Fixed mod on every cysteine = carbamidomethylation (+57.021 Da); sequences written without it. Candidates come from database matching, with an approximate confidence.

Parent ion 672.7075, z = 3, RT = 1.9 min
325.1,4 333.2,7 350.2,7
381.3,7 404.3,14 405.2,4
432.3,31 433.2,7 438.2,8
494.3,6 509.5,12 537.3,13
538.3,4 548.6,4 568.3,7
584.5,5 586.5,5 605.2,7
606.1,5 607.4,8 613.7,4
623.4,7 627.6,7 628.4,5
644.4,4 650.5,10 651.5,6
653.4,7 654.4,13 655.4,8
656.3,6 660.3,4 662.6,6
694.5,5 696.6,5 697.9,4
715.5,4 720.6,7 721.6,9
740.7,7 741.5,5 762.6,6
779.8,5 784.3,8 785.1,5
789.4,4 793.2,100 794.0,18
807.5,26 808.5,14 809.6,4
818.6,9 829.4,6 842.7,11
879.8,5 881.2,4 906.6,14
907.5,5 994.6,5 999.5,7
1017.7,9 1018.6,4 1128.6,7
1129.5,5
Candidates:
* GFGAVPLNDQPLSLLLSFK	99%
Calculated mass: 2015.1092 Da
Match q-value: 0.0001
Stretches of unproven order: G1-F2, G3-A4, P6-Q10, P11-L12, S17-K19
Peak labels: 333.2 b4 | 381.3 y3 | 404.3 a5 or y7++ | 432.3 b5 | 433.2 b5 iso1 | 494.3 y4 | 509.5 y9++ | 607.4 y5 | 720.6 y6 | 793.2 y14++ | 807.5 y7 | 808.5 y7 iso1 | 818.6 b16++ | 842.7 y15++ | 906.6 y17++ | 999.5 b10 | 1017.7 y9 | 1018.6 y9 iso1

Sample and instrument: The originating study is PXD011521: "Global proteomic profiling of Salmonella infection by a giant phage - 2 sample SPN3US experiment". Digestion was done with trypsin. Spectra were acquired on LTQ Orbitrap Velos. Fragments were measured at unit resolution, so match them within 0.5 m/z.